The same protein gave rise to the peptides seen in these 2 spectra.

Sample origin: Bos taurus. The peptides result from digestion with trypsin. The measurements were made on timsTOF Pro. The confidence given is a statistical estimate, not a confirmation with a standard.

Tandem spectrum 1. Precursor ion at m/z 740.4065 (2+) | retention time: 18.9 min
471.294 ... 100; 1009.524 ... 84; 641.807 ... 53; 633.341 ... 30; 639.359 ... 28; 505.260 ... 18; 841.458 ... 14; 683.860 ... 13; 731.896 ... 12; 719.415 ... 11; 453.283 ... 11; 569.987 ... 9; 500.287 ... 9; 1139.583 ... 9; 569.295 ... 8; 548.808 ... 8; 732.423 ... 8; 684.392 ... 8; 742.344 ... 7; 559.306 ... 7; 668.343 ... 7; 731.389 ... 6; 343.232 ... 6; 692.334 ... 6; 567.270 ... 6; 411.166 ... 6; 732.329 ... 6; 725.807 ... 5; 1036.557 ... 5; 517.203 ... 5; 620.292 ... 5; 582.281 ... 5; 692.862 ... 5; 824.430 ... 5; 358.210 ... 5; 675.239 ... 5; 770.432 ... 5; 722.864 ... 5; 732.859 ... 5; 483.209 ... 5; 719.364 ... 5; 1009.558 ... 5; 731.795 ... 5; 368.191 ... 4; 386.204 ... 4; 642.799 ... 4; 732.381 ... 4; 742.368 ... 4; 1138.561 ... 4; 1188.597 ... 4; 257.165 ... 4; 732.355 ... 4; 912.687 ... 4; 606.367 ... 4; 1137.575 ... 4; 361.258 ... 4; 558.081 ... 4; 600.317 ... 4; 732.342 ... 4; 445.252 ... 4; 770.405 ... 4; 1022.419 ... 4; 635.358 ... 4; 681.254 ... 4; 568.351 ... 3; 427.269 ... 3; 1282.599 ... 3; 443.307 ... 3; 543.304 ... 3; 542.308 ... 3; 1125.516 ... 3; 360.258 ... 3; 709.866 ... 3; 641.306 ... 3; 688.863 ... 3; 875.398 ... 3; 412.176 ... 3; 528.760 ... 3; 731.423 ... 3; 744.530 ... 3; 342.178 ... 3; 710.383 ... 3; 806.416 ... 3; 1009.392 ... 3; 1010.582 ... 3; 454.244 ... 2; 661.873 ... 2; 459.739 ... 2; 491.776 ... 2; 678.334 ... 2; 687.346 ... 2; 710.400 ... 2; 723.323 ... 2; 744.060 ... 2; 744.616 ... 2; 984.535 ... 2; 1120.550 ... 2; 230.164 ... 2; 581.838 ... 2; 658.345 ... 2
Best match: ITKQPW(ox)APPQAAR 0.85
Marked peaks: 445.252 (y_4); 542.308 (y_5); 639.359 (y_6); 710.400 (y_7); 1009.524 (y_9); 505.260 (y_9 2+); 1137.575 (y_10); 569.295 (y_10 2+); 633.341 (y_11 2+); 683.860 (y_12 2+); 343.232 (b_3); 471.294 (b_4); 568.351 (b_5); 770.432 (b_6); 841.458 (b_7); 1120.550 (y_10-NH3); 453.283 (b_4-H2O); 824.430 (b_7-NH3); 731.389 (precursor-H2O 2+); 731.896 (precursor-NH3 2+); 358.210 (internal TKQ); 368.191 (internal PQAA)

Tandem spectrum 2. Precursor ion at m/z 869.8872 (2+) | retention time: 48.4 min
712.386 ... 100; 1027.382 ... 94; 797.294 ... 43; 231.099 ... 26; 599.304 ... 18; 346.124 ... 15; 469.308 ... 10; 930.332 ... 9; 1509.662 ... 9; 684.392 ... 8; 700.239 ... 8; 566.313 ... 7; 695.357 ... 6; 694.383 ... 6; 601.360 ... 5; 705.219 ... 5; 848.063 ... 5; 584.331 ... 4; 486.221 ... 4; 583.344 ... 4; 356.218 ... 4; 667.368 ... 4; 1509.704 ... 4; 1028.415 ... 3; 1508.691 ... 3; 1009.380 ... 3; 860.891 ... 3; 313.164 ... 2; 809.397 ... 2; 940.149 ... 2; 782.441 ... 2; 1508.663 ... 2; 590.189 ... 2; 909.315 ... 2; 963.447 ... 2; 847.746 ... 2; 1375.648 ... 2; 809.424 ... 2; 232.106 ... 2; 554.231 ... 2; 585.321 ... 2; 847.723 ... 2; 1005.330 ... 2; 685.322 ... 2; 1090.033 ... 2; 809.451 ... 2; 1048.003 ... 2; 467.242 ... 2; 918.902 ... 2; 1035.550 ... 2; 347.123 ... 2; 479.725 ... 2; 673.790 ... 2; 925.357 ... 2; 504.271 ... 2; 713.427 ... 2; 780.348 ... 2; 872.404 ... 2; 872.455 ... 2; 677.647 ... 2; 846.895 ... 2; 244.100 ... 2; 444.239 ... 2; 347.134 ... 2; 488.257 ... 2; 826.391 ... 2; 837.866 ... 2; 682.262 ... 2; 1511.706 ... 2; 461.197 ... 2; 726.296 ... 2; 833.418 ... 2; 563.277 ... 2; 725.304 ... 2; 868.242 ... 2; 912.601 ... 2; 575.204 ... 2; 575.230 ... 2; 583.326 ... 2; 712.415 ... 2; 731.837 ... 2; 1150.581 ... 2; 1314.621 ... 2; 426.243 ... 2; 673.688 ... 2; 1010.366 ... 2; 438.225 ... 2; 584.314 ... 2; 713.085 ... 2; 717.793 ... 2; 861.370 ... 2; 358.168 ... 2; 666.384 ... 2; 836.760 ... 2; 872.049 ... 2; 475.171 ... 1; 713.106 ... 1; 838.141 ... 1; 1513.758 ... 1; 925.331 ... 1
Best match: LLELDQPPQDDEDPD 0.99
Marked peaks: 231.099 (y_2); 346.124 (y_3); 475.171 (y_4); 590.189 (y_5); 705.219 (y_6); 930.332 (y_8); 1027.382 (y_9); 356.218 (b_3); 469.308 (b_4); 584.331 (b_5); 712.386 (b_6); 809.451 (b_7); 1508.663 (b_13); 1009.380 (y_9-H2O); 1010.366 (y_9-NH3); 566.313 (b_5-H2O); 694.383 (b_6-H2O); 695.357 (b_6-NH3); 1375.648 (b_12-H2O); 684.392 (a_6); 860.891 (precursor-H2O 2+); 861.370 (precursor-NH3 2+); 486.221 (internal ELDQ); 700.239 (internal PQDDED)

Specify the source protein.
Cathelicidin-1 (CATHL1, P22226).

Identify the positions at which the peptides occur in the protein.
LLELDQPPQDDEDPD (57-71), ITKQPWAPPQAAR (132-144).

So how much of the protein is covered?
The covered part amounts to 28 of 155 residues (18%).